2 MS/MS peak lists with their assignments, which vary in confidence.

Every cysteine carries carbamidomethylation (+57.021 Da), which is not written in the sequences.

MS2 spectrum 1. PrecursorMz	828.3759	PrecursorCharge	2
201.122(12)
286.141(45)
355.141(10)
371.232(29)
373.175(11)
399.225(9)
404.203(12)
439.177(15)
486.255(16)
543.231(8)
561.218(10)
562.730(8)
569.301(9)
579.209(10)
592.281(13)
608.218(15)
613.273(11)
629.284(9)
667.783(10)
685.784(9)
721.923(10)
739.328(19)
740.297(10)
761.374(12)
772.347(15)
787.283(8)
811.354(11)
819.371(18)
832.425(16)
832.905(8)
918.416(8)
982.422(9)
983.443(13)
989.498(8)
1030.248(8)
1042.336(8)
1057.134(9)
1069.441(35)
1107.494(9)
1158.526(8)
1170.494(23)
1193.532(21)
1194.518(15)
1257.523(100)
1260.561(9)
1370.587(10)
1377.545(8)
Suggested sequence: IGDISTSNEM[Oxidation]STADAK 90%
Backbone bonds with an ion: 6 of 15
Neutral mass: 1654.737 Da
Assignments:
mz,ion
1257.52,y12
286.14,b3
1069.44,y10
371.23,a4
1170.49,y11
1193.53,y12-CH4SO
739.33,y7
819.37,precursor-H2O^2
486.26,b5
201.12,y2-NH3
1370.59,y13
399.23,b4
569.30,b6-H2O
982.42,y9
918.42,y9-CH4SO

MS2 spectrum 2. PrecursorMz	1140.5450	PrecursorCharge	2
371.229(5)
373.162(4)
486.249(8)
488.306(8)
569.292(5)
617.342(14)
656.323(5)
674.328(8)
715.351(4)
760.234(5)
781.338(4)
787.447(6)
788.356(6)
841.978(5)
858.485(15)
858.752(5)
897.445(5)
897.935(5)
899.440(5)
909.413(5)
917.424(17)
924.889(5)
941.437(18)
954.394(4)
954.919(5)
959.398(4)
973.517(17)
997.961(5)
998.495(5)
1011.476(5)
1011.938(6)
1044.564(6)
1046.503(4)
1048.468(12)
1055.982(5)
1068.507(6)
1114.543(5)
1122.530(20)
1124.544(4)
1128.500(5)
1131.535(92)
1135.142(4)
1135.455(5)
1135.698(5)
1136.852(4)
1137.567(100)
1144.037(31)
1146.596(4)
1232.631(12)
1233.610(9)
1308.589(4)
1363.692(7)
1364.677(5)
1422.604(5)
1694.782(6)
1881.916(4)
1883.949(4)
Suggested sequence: not identified
Neutral mass: 2279.075 Da

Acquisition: Digestion protease: trypsin.